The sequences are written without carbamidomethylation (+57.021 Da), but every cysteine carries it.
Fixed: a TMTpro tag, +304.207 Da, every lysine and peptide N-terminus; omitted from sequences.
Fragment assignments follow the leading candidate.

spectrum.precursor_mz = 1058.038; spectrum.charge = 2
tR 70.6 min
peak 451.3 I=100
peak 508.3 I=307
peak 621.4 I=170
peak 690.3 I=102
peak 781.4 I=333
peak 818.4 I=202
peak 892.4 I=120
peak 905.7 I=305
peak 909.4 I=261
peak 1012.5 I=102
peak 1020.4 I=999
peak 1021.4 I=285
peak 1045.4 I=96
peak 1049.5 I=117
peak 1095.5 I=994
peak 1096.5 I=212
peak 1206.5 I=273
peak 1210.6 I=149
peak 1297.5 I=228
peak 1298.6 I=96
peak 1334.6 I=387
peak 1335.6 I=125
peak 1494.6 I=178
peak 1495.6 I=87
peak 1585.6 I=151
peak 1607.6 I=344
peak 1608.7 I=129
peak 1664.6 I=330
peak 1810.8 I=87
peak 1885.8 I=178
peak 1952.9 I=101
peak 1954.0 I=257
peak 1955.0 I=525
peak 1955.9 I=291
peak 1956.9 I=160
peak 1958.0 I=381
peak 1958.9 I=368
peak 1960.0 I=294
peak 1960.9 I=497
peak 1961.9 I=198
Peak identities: y1+ at 451.3, y2+ at 508.3, y3+ at 621.4, y4+ at 781.4, y5+ at 909.4, y6+ at 1095.5, y7+ at 1210.6, y8+ at 1297.5, y10+ at 1585.6, b3+ at 690.3, b4+ at 818.4, b6+ at 1020.4, b7+ at 1206.5, b8+ at 1334.6, b9+ at 1494.6, b10+ at 1607.6, b11+ at 1664.6, y5-NH3+ at 892.4, b6+ isotope at 1021.4, y6+ isotope at 1096.5, y8+ isotope at 1298.6, b8+ isotope at 1335.6, b9+ isotope at 1495.6, b10+ isotope at 1608.7
Candidate: PQCQSDWQCLGK - confident, 99%
Formula: C78[13C]14H145N21[15N]4O27S2; Calculated mass: 2114.0534 Da; Share of listed intensity explained: 62%; Backbone bonds with an ion: 10 of 11; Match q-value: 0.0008; Neutral mass: 2114.061 Da; Residues the ladder does not order: P1-Q2

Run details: Material from Macaca mulatta was analysed. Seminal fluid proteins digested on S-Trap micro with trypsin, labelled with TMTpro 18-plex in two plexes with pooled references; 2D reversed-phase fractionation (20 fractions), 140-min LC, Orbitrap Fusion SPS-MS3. Recorded for this sample: run type: fraction series; material: seminal fluid; mixed conditions: pre-THC, moderate THC, heavy THC and post-discontinuation samples plus pooled reference. The digesting enzyme was trypsin. Measured on Orbitrap Fusion. Expect fragment mass errors of up to 0.5 m/z.